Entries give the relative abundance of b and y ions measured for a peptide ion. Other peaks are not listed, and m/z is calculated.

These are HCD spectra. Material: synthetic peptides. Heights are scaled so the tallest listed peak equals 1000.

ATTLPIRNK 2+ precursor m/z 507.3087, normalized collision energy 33
	147.113 (I=10) y1
	173.092 (I=60) b2
	274.140 (I=50) b3
	314.200 (I=140) y5 2+
	370.742 (I=40) y6 2+
	417.257 (I=30) y3
	421.266 (I=30) y7 2+
	471.790 (I=30) y8 2+
	530.341 (I=30) y4
	627.394 (I=1000) y5
	740.478 (I=130) y6
	841.525 (I=190) y7

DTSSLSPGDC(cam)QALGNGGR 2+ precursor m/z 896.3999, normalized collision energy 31
	175.119 (I=10) y1
	217.082 (I=70) b2
	232.140 (I=10) y2
	289.162 (I=60) y3
	391.146 (I=20) b4
	403.205 (I=20) y4
	460.226 (I=190) y5
	504.230 (I=40) b5
	573.310 (I=50) y6
	591.262 (I=80) b6
	601.273 (I=470) y12 2+
	644.347 (I=100) y7
	644.789 (I=160) y13 2+
	772.406 (I=20) y8
	932.437 (I=150) y9
	1047.464 (I=50) y10
	1104.485 (I=90) y11
	1201.538 (I=1000) y12
	1288.570 (I=390) y13
	1401.654 (I=40) y14

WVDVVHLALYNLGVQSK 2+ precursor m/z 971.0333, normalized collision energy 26
	147.113 (I=40) y1
	234.145 (I=250) y2
	286.155 (I=160) b2
	362.203 (I=350) y3
	401.182 (I=360) b3
	461.272 (I=110) y4
	500.250 (I=620) b4
	518.293 (I=350) y5
	599.319 (I=400) b5
	631.377 (I=170) y6
	671.878 (I=350) y12 2+
	712.390 (I=50) b12 2+
	721.412 (I=150) y13 2+
	736.378 (I=550) b6
	740.901 (I=80) b13 2+
	745.420 (I=350) y7
	770.946 (I=260) y14 2+
	790.435 (I=40) b14 2+
	828.459 (I=600) y15 2+
	849.462 (I=850) b7
	854.464 (I=70) b15 2+
	877.994 (I=90) y16 2+
	897.981 (I=90) b16 2+
	908.484 (I=540) y8
	920.499 (I=440) b8
	1021.568 (I=500) y9
	1033.583 (I=390) b9
	1092.605 (I=1000) y10
	1196.646 (I=200) b10
	1205.689 (I=550) y11
	1310.689 (I=100) b11
	1342.748 (I=880) y12
	1423.773 (I=120) b12
	1441.816 (I=260) y13
	1480.795 (I=80) b13
	1579.863 (I=150) b14
	1655.911 (I=40) y15
	1707.922 (I=70) b15

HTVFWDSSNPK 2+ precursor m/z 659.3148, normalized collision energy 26
	147.113 (I=60) y1
	239.114 (I=1000) b2
	244.166 (I=450) y2
	338.182 (I=200) b3
	358.208 (I=60) y3
	445.241 (I=40) y4
	485.251 (I=120) b4
	490.727 (I=20) y8 2+
	532.273 (I=310) y5
	590.785 (I=20) y10 2+
	647.299 (I=180) y6
	671.330 (I=40) b5
	786.357 (I=120) b6
	833.379 (I=250) y7
	873.389 (I=20) b7
	960.421 (I=40) b8
	980.447 (I=530) y8
	1074.464 (I=150) b9
	1079.516 (I=740) y9
	1180.563 (I=480) y10

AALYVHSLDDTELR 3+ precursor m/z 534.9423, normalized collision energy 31
	143.081 (I=360) b2
	175.119 (I=70) y1
	256.166 (I=80) b3
	288.203 (I=240) y2
	417.246 (I=50) y3
	518.293 (I=210) y4
	543.267 (I=1000) b10 2+
	592.799 (I=290) y10 2+
	593.791 (I=20) b11 2+
	633.320 (I=200) y5
	674.331 (I=490) y11 2+
	730.873 (I=570) y12 2+
	748.347 (I=280) y6
	766.391 (I=160) y13 2+
	861.431 (I=250) y7
	948.463 (I=760) y8
	1085.522 (I=330) y9
	1184.591 (I=80) y10